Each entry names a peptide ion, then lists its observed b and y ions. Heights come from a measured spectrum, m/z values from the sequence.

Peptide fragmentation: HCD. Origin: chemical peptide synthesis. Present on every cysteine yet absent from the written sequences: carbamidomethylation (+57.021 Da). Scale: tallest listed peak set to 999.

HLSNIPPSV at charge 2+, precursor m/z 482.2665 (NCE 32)
118.086: 110 <y1>; 205.118: 250 <y2>; 251.150: 480 <b2>
302.171: 390 <y3>; 331.685: 40 <b6++>; 338.182: 30 <b3>
399.224: 789 <y4>; 452.225: 400 <b4>; 565.309: 999 <b5>
662.362: 60 <b6>; 846.447: 20 <b8>

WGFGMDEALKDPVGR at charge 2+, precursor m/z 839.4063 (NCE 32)
175.119: 80 <y1>; 232.140: 60 <y2>; 244.108: 130 <b2>
391.176: 30 <b3>; 428.262: 999 <y4>; 448.198: 20 <b4>
492.777: 30 <y9++>; 543.289: 160 <y5>; 550.291: 30 <y10++>
615.811: 20 <y11++>; 644.322: 130 <y12++>; 671.383: 130 <y6>
717.856: 180 <y13++>; 746.367: 150 <y14++>; 784.468: 120 <y7>
855.505: 150 <y8>; 894.345: 20 <b8>; 984.547: 120 <y9>
1007.429: 30 <b9>; 1099.574: 150 <y10>; 1230.615: 50 <y11>
1250.551: 120 <b11>; 1287.636: 120 <y12>; 1347.604: 30 <b12>
1434.705: 30 <y13>; 1446.672: 20 <b13>; 1491.726: 40 <y14>

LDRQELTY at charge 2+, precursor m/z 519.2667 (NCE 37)
182.081: 739 <y1>; 229.118: 30 <b2>; 283.129: 270 <y2>
321.664: 50 <b5++>; 378.206: 30 <b6++>; 385.219: 140 <b3>
428.730: 30 <b7++>; 513.278: 120 <b4>; 642.321: 999 <b5>
755.405: 370 <b6>; 809.415: 30 <y6>; 856.452: 140 <b7>
924.442: 30 <y7>

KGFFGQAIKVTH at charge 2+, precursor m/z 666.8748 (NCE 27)
156.077: 999 <y1>; 186.124: 30 <b2>; 257.124: 629 <y2>
333.192: 80 <b3>; 356.193: 160 <y3>; 480.261: 90 <b4>
484.288: 150 <y4>; 500.782: 30 <y9++>; 537.282: 30 <b5>
538.816: 80 <b10++>; 574.317: 70 <y10++>; 589.340: 100 <b11++>
597.372: 80 <y5>; 602.827: 170 <y11++>; 665.341: 60 <b6>
668.409: 90 <y6>; 736.378: 90 <b7>; 796.468: 20 <y7>
849.462: 220 <b8>; 853.489: 160 <y8>; 977.557: 140 <b9>
1000.557: 90 <y9>; 1076.625: 280 <b10>; 1147.626: 20 <y10>
1177.673: 320 <b11>; 1204.647: 80 <y11>

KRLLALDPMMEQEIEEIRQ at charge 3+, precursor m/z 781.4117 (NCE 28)
147.076: 999 <y1>; 303.178: 380 <y2>; 405.763: 180 <b7++>
416.262: 280 <y3>; 454.290: 110 <b8++>; 511.371: 60 <b4>
519.810: 300 <b9++>; 522.770: 50 <y8++>; 545.304: 260 <y4>
585.330: 350 <b10++>; 649.852: 360 <b11++>; 674.347: 709 <y5>
695.493: 120 <b6>; 713.881: 380 <b12++>; 766.858: 390 <y12++>
778.402: 539 <b13++>; 787.431: 559 <y6>; 810.520: 789 <b7>
834.944: 240 <b14++>; 899.466: 130 <b15++>; 916.473: 480 <y7>
963.987: 80 <b16++>; 1020.529: 60 <b17++>; 1038.613: 130 <b9>
1044.532: 270 <y8>; 1169.653: 80 <b10>; 1173.575: 270 <y9>
1304.615: 140 <y10>

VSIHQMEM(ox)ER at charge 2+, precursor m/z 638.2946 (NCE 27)
175.119: 70 <y1>; 187.108: 50 <b2>; 304.162: 20 <y2>
437.251: 200 <b4>; 451.197: 40 <y3>; 488.702: 999 <y7++>
545.244: 310 <y8++>; 565.309: 120 <b5>; 580.240: 120 <y4>
588.760: 370 <y9++>; 696.350: 30 <b6>; 711.280: 280 <y5>
825.392: 40 <b7>; 839.339: 450 <y6>; 972.428: 20 <b8>
976.398: 240 <y7>; 1089.482: 20 <y8>; 1101.470: 30 <b9>

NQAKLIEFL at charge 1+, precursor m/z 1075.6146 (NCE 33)
243.109: 999 <b2>; 279.170: 40 <y2>; 314.146: 749 <b3>
442.241: 230 <b4>; 555.325: 899 <b5>; 668.409: 330 <b6>
762.476: 90 <y6>; 797.452: 140 <b7>; 833.513: 30 <y7>
944.520: 50 <b8>

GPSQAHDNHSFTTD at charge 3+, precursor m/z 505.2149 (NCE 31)
134.045: 999 <y1>; 155.081: 290 <b2>; 235.092: 619 <y2>
242.114: 60 <b3>; 336.140: 60 <y3>; 370.172: 70 <b4>
441.209: 40 <b5>; 472.702: 200 <b9++>; 516.218: 569 <b10++>
572.736: 50 <y10++>; 578.268: 60 <b6>; 589.752: 450 <b11++>
640.276: 390 <b12++>; 680.282: 190 <y12++>; 690.800: 70 <b13++>
693.295: 70 <b7>; 807.338: 30 <b8>; 821.342: 50 <y7>
944.397: 40 <b9>

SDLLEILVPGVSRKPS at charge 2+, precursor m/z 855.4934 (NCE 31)
203.066: 10 <b2>; 203.103: 100 <y2>; 316.150: 160 <b3>
414.240: 20 <y8++>; 429.234: 100 <b4>; 558.277: 240 <b5>
574.331: 40 <y5>; 576.859: 20 <y11++>; 641.380: 30 <y12++>
671.361: 230 <b6>; 730.421: 20 <y7>; 754.464: 20 <y14++>
784.445: 130 <b7>; 827.473: 999 <y8>; 883.513: 50 <b8>
926.542: 230 <y9>; 1039.626: 210 <y10>; 1152.710: 100 <y11>
1281.753: 70 <y12>

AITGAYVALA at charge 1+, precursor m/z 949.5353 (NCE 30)
185.128: 260 <b2>; 203.139: 120 <y2>; 274.176: 90 <y3>
286.176: 160 <b3>; 343.198: 320 <b4>; 373.245: 50 <y4>
414.235: 999 <b5>; 577.298: 999 <b6>; 676.366: 639 <b7>
747.404: 450 <b8>; 860.488: 60 <b9>

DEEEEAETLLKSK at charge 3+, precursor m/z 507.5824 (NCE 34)
147.113: 130 <y1>; 234.145: 420 <y2>; 238.166: 20 <y4++>
245.077: 999 <b2>; 294.708: 50 <y5++>; 345.231: 150 <y6++>
362.240: 390 <y3>; 374.119: 150 <b3>; 409.753: 80 <y7++>
445.271: 320 <y8++>; 475.324: 460 <y4>; 503.162: 50 <b4>
509.793: 240 <y9++>; 574.314: 250 <y10++>; 588.408: 230 <y5>
632.205: 30 <b5>; 638.835: 280 <y11++>; 689.456: 370 <y6>
703.242: 20 <b6>; 703.357: 20 <y12++>; 818.498: 170 <y7>
889.535: 190 <y8>; 1018.578: 90 <y9>